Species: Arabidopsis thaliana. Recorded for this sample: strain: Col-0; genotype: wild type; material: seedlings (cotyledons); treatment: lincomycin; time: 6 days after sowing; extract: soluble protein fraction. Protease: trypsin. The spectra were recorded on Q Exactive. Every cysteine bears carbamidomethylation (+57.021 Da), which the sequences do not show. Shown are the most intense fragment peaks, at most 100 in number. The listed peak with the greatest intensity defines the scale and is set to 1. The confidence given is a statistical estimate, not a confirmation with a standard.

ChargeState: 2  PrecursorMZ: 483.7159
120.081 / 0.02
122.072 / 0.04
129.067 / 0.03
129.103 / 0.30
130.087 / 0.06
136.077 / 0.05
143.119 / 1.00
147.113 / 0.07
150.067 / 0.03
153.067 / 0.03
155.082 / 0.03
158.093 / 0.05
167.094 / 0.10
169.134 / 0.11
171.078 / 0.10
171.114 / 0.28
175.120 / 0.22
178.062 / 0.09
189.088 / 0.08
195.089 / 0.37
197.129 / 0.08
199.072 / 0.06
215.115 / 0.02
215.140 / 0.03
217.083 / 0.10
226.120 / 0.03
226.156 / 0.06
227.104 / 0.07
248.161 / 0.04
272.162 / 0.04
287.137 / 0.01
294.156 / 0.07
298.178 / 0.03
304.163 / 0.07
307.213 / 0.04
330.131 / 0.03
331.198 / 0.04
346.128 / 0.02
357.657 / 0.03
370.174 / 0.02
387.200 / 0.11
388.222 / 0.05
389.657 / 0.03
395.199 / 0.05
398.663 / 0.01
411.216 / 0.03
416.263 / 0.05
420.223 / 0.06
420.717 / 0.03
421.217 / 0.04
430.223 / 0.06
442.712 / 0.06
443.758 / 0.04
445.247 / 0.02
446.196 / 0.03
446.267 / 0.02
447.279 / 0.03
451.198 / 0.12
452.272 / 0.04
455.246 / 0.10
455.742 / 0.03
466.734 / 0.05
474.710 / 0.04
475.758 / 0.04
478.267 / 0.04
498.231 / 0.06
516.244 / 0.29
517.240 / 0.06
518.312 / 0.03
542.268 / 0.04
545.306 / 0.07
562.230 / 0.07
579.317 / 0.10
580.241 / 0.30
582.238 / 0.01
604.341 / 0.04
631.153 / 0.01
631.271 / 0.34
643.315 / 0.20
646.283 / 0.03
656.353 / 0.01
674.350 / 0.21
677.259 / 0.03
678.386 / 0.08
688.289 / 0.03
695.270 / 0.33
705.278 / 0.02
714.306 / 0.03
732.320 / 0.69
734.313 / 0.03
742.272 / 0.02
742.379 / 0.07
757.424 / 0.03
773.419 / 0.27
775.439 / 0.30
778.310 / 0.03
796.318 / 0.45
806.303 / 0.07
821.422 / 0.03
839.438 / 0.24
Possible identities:
1. GLTDEM[+15.9949]ER 0.99
PTMs: oxidation on M6; Theoretical neutral mass: 965.4124 Da; Precursor mass error: +5.0 ppm; Matched intensity: 47%; Bond coverage: 6 of 7; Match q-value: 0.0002; Precursor neutral mass: 965.417 Da
Peak annotations:
  143.12 a2
  732.32 y6-CH4SO
  796.32 y6
  631.27 y5-CH4SO
  695.27 y5
  580.24 y4
  516.24 y4-CH4SO
  171.11 b2
  175.12 y1
  451.20 y3
  387.20 y3-CH4SO
  304.16 y2
  562.23 y4-H2O
  158.09 y1-NH3
  474.71 precursor-H2O++
  272.16 b3
  778.31 y6-H2O
  677.26 y5-H2O
  389.66 y6-H2O++
  446.20 y7-H2O++
  346.13 int. TDE
  287.14 y2-NH3
  398.66 y6++